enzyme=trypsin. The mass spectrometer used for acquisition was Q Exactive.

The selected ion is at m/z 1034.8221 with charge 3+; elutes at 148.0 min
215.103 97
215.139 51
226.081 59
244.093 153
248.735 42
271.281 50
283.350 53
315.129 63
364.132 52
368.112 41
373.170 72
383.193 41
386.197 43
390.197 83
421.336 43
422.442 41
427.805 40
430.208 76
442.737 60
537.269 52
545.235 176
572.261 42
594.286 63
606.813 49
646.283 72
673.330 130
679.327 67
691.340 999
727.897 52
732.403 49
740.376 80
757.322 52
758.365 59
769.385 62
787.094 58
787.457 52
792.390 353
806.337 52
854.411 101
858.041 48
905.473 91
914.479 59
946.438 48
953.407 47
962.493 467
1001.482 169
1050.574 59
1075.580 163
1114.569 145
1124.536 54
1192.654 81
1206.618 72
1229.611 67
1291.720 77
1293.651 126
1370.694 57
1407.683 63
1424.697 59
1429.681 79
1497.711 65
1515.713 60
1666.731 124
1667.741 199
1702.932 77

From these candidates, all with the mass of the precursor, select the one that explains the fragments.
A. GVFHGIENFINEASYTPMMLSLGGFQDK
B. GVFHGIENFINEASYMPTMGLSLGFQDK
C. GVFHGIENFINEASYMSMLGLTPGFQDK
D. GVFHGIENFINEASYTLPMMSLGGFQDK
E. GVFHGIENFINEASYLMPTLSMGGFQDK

Candidate C. Matched ions (b and y): 11 for A, 12 for B, 18 for C, 11 for D and 11 for E.

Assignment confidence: highly likely, 90%
Identified fragments:
ion	m/z
internal LT	215.139
internal EN-H2O	226.081
internal EN	244.093
internal NEA	315.129
y3-NH3	373.170
y3	390.197
internal PGFQ	430.208
y4	537.269
internal PGFQD	545.235
y5	594.286
y6-H2O	673.330
b12²⁺	679.327
y6	691.340
b7	740.376
b14²⁺	758.365
y7	792.390
b8	854.411
y8	905.473
y9	962.493
b9	1001.482
y10	1075.580
b10	1114.569
y11	1206.618
y12	1293.651
y13	1424.697
b14-H2O	1497.711
b14	1515.713